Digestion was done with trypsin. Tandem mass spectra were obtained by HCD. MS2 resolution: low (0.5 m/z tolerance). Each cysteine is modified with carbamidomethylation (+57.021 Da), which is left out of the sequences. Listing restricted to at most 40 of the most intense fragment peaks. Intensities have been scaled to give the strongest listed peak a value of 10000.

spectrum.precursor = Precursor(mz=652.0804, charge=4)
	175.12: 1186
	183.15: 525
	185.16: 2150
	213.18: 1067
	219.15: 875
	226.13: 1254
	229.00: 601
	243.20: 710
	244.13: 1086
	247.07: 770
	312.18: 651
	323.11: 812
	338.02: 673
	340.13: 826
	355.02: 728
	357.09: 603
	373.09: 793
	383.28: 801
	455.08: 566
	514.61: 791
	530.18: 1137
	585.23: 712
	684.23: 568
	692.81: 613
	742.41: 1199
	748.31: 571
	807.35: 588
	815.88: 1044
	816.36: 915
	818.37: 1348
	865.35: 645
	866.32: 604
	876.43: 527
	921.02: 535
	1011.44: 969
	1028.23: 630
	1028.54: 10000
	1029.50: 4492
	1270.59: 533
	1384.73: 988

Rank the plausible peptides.
* VLENEYQVFVNNKPICQFAHR	almost certain, 99%

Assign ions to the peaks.
175.12: y1 | 312.18: y2 | 383.28: y3 | 530.18: y4 | 818.37: y6 | 1028.54: y8 | 1270.59: y10 | 1384.73: y11 | 692.81: y11^2 | 742.41: y12^2 | 815.88: y13^2 | 865.35: y14^2 | 213.18: b2 | 585.23: b5 | 748.31: b6 | 876.43: b7 | 185.16: a2 | 1011.44: y16^2 or y8-17 | 1029.50: y8 isotope

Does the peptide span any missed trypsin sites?
It has none.

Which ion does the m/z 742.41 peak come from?
The signal at m/z 742.41 corresponds to y12^2, namely the last 12 residues (VNNKPICQFAHR), charge 2+.

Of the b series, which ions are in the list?
b2, b5, b6 and b7.

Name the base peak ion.
That's y8 at m/z 1028.54, in other words the last 8 residues (PICQFAHR), charge 1+.